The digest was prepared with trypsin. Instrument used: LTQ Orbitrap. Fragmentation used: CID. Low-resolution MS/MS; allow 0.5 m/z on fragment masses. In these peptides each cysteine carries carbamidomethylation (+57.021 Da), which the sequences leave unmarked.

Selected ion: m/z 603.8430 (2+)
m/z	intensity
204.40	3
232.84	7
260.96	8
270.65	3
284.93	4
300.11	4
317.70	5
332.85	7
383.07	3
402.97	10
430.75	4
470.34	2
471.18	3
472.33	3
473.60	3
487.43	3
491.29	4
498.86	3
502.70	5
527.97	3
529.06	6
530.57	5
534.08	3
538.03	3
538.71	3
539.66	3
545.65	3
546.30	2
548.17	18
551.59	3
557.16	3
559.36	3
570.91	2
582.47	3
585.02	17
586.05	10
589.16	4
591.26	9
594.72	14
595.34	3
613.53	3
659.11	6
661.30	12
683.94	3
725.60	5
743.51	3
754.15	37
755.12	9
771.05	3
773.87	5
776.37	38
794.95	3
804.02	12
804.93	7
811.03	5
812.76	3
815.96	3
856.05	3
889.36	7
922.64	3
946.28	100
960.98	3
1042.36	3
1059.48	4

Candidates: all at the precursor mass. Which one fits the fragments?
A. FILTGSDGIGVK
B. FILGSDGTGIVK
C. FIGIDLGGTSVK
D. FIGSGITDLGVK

It is C, FIGIDLGGTSVK.

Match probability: 0.99
Ion assignments: y10 (946.28); y8 (776.37); y6 (548.17); precursor-H2O++ (594.72); y7 (661.30); a4 (402.97); b2 (260.96); y9 (889.36); b6 (659.11); y11 (1059.48); y5 (491.29); b3-H2O (300.11); b5 (546.30)